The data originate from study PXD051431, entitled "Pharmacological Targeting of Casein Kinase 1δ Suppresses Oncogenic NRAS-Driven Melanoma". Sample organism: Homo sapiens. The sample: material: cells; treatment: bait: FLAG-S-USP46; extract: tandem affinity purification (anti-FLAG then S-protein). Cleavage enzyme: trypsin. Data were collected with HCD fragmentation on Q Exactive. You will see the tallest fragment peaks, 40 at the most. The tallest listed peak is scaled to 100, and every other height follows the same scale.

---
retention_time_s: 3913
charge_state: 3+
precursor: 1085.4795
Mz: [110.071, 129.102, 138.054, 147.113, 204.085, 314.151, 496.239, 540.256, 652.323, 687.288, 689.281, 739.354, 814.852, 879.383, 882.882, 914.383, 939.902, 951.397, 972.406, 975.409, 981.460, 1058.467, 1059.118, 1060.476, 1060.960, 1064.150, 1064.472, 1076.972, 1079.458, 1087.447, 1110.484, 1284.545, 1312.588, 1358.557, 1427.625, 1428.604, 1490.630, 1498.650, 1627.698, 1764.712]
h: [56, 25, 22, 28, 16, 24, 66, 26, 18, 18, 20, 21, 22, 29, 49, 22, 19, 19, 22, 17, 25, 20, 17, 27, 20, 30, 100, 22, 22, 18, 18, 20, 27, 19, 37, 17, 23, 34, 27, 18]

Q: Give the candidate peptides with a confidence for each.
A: {"MTVAHM(ox)WFDNQIHEADTTENQSGVSFDK": "almost certain, 98%"}

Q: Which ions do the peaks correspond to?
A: 110.071: imm H | 129.102: y1-H2O | 147.113: y1 | 314.151: b3-H2O | 496.239: y4 | 540.256: b5 | 652.323: y6 | 687.288: b6 | 689.281: b11^2 | 739.354: y7 | 882.882: y16^2 | 914.383: b15^2 | 981.460: y9 | 1060.476: y19^2 | 1079.458: prec-H2O^3 | 1110.484: y10 | 1284.545: y22^2 | 1312.588: y12 | 1427.625: y13 | 1490.630: b12 | 1498.650: y14 | 1627.698: b13

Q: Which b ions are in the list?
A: b5, b6, b11, b12, b13 and b15.

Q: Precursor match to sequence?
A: Calculated m/z: 1085.4766; error: +2.6 ppm.

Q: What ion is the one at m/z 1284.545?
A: m/z 1284.545 is labelled y22^2, which refers to the last 22 residues (WFDNQIHEADTTENQSGVSFDK), charge 2+.